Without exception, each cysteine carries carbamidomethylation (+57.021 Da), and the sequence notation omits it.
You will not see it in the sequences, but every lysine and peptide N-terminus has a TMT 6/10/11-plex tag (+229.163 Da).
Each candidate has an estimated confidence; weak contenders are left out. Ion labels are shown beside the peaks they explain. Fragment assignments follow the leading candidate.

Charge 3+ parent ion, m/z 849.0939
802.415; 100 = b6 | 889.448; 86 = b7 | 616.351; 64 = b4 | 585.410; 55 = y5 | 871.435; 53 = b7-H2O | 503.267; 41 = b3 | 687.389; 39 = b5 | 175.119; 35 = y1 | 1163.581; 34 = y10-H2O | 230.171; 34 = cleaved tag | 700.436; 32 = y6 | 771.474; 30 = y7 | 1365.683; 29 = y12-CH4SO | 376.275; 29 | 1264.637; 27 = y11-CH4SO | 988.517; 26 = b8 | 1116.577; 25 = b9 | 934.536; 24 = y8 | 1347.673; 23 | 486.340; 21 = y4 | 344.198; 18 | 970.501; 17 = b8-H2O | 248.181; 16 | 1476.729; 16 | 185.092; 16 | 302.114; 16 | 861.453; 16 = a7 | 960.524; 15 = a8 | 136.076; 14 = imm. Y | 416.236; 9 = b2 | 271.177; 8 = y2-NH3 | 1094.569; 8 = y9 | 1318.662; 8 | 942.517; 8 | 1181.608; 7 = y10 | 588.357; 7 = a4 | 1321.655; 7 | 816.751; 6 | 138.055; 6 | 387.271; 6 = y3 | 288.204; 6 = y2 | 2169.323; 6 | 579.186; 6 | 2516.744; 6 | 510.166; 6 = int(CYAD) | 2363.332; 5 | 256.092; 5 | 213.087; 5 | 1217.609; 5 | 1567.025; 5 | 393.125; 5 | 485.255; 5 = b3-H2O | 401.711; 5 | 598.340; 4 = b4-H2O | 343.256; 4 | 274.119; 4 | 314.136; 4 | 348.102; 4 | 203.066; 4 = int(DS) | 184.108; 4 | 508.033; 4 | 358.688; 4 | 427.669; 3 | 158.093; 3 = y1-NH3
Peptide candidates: {"GESLADSVQTM[Oxidation]SCYADVVVLR": 0.90}
Error: +7.7 ppm
Bond coverage: 18 of 20
Source protein: Multifunctional protein CAD (CAD, P27708)
Measured neutral mass: 2544.260 Da
Order not shown by the fragments: G1-E2, T10-M11

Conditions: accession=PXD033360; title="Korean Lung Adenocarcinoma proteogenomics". The sample derives from Homo sapiens. Recorded for this sample: material: lung tissue; clinical group: never-smoker lung adenocarcinoma without EGFR or ALK alteration; extract: tryptic peptides, high-pH reversed-phase fraction, global proteome; fraction: 7. The peptides result from digestion with trypsin. Instrument used: Q Exactive. Fragmentation used: HCD.